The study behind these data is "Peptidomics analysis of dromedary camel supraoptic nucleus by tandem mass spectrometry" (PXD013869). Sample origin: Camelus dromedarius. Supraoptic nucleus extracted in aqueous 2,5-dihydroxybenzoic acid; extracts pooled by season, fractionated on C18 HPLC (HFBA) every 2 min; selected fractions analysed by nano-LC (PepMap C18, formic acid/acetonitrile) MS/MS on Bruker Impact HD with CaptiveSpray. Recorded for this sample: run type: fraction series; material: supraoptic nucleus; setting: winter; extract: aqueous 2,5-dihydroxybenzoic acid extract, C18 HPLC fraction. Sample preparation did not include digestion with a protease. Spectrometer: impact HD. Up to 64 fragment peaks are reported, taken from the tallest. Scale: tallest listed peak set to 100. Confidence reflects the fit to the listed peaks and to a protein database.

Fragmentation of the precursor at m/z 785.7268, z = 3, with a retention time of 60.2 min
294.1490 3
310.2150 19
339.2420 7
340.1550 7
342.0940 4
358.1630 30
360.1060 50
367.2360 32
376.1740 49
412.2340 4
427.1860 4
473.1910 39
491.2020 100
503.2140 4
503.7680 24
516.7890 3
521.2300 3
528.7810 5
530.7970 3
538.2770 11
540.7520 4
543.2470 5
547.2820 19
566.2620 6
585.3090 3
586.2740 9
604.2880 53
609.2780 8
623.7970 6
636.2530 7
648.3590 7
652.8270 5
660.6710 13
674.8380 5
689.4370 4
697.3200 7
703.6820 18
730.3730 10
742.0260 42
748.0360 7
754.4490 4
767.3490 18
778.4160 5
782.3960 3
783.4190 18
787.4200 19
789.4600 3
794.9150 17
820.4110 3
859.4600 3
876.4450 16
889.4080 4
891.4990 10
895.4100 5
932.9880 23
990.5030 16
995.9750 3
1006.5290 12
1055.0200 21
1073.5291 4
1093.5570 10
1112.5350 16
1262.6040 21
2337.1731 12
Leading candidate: LPVGPPKSDDSPNRQYLDEDL (99%)
Molecular formula: C102H159N27O37
Calculated monoisotopic mass: 2354.1390 Da
Explained intensity: 72%
Cleavages seen: 14 of 20
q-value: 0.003
Protein match: Secretogranin-2 (Cadr_000007419, A0A5N4E709)
Residues: 571-591
Organism: Camelus dromedarius
Observed mass: 2354.159 Da
Order not fixed by the main ion series: L1-V3, P5-K7, S8-D9, P12-N13
Ions assigned:
| m/z | ion |
|---|---|
| 310.2150 | b3 |
| 339.2420 | a4 |
| 342.0940 | int(DED-H2O) |
| 358.1630 | y3-H2O |
| 360.1060 | int(DED) |
| 367.2360 | b4 |
| 376.1740 | y3 |
| 473.1910 | y4-H2O |
| 491.2020 | y4 |
| 503.7680 | b10^2+ |
| 521.2300 | int(YLDE) |
| 538.2770 | b11-H2O^2+ |
| 543.2470 | int(PKSDD) |
| 547.2820 | b11^2+ |
| 586.2740 | y5-H2O |
| 604.2880 | y5 |
| 652.8270 | b13^2+ |
| 689.4370 | b7 |
| 767.3490 | y6 |
| 794.9150 | b15^2+ |
| 876.4450 | b16^2+ |
| 889.4080 | y15-NH3^2+ |
| 891.4990 | b9 |
| 895.4100 | y7 |
| 932.9880 | b17^2+ |
| 990.5030 | b18^2+ |
| 1006.5290 | b10 |
| 1055.0200 | b19^2+ |
| 1093.5570 | b11 |
| 1112.5350 | b20^2+ |
| 1262.6040 | y10 |